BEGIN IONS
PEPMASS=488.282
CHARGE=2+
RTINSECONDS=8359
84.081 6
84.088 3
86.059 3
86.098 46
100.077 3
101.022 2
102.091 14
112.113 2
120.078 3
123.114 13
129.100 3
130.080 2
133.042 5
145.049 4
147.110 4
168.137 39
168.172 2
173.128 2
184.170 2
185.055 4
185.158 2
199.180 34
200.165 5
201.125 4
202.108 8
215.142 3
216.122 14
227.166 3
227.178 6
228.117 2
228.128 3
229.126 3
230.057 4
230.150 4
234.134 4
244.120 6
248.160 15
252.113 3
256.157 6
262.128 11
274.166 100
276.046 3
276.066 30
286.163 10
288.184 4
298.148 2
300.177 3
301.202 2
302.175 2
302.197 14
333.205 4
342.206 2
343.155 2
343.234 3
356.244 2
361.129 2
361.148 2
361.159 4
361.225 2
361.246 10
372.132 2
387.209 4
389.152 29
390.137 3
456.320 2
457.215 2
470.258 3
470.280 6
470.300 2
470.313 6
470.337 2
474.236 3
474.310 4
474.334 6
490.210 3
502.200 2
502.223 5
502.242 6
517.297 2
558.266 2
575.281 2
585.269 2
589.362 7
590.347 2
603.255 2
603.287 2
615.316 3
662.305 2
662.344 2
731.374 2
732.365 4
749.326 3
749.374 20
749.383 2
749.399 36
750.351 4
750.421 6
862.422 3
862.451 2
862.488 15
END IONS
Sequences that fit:
  LLC[Carbamidomethyl]DILTK (0.99)
Molecular formula: C43H78N10O13S | Bonds covered: 7 of 7 | Protein match: Macrophage migration inhibitory factor (mif, Q76BK2)
Marked peaks:
86.098,immonium L/I
199.180,a2
389.152,int(LC[Carbamidomethyl]D)
248.160,y2
862.488,y7
361.246,y3
589.362,y5
84.081,immonium K-17
227.178,b2
474.334,y4
502.242,b4
133.042,immonium C(cam)
147.110,y1
387.209,b3
230.150,y2-18
732.365,y6-17
129.100,y1-18
615.316,b5
474.236,a4
343.234,y3-18
456.320,y4-18
342.206,int(DIL)
731.374,y6-18
749.383,y6

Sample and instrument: Sample origin: Xenopus laevis. Proteolytic enzyme: trypsin.